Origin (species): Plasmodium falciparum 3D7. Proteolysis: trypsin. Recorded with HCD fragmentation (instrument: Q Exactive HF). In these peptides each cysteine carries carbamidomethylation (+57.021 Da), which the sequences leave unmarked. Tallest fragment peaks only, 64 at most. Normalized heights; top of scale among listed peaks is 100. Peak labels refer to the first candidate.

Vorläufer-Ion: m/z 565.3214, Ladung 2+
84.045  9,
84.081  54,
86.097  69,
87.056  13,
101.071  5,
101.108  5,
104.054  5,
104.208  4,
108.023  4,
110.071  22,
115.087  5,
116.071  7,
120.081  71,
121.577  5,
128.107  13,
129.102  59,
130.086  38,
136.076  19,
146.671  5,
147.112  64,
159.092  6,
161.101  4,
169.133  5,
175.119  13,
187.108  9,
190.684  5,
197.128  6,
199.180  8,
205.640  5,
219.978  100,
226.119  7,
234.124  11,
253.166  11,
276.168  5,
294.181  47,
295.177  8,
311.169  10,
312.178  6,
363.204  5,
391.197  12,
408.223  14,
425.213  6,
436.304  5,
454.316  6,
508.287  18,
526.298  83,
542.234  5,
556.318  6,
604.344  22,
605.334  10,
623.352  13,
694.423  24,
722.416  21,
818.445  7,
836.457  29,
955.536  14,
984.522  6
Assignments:
y_1 +K: 147.112
y_2 +F: 294.181
y_3 +N: 408.223
y_5 +PV: 604.344
y_7 +VD: 818.445
b_4: 526.298
b_5 +P: 623.352
b_5++: 312.178
b_6 +V: 722.416
b_7 +N: 836.457
y_1-H2O: 129.102
y_1-NH3: 130.086
y_2-H2O: 276.168
y_3-NH3: 391.197
b_2-NH3: 295.177
b_4-H2O: 508.287
b_5-H2O: 605.334
a_1: 128.107
a_6: 694.423
precursor-H2O++: 556.318
int(PV-CO): 169.133
int(PV): 197.128
int(PVN): 311.169
K-NH3 immonium: 84.081
L/I immonium: 86.097
N immonium: 87.056
K immonium: 101.108
F immonium: 120.081
Suggested sequence: (ac)-LRVDPVNFK
Conf.: fairly high, 85%
Other possibilities: -
Molecular formula: C52H84N14O14 | Precursor mass error: -0.8 ppm | Share of listed intensity explained: 70% | Bond coverage: 6 of 8 | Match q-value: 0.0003 | Neutral mass: 1128.628 Da